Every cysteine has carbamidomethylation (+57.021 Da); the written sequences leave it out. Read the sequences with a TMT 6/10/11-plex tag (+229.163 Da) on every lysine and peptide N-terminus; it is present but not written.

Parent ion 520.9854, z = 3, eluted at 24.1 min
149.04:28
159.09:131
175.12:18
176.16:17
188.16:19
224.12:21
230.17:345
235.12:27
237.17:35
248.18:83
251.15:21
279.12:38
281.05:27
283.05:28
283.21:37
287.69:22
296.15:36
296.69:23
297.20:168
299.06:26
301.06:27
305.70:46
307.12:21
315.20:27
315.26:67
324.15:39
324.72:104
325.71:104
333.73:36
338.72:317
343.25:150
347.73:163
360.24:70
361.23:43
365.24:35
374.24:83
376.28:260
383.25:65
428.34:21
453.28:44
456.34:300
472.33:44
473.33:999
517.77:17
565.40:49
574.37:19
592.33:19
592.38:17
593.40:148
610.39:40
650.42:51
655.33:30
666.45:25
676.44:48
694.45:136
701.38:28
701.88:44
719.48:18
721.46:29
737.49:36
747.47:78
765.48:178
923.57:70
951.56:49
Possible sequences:
* ILHTAWHPK | 99%
PTMs: only the fixed ones; Elemental formula: C69[13C]8H119N17[15N]2O15; Calculated monoisotopic mass: 1559.9342 Da; Precursor error: +0.1 ppm; Matched intensity: 78%; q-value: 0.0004; Precursor neutral mass: 1559.934 Da; Residues the ladder does not order: none
Fragment matches: 159.09 (imm. W), 230.17 (tag ion), 235.12 (int(HP)), 237.17 (y2(2+)), 251.15 (int(LH)), 296.15 (int(WH-CO)), 297.20 (b3(2+)), 305.70 (y3(2+)), 315.26 (a1), 324.15 (int(WH)), 338.72 (b4-H2O(2+)), 343.25 (b1), 347.73 (b4(2+)), 374.24 (b5-H2O(2+)), 376.28 (y1), 383.25 (b5(2+)), 428.34 (a2), 456.34 (b2), 473.33 (y2), 565.40 (a3), 592.38 (y3-H2O), 593.40 (b3), 610.39 (y3), 666.45 (a4), 676.44 (b4-H2O), 694.45 (b4), 737.49 (a5), 747.47 (b5-H2O), 765.48 (b5), 923.57 (a6), 951.56 (b6)

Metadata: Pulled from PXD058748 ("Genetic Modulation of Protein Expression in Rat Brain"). The sample under study is from Rattus norvegicus. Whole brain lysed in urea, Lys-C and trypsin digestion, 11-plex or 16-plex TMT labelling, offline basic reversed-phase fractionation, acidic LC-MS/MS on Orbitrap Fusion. Sample details: material: whole brain. Proteins were proteolysed with trypsin. Acquisition details: instrument Orbitrap Fusion, fragmentation HCD.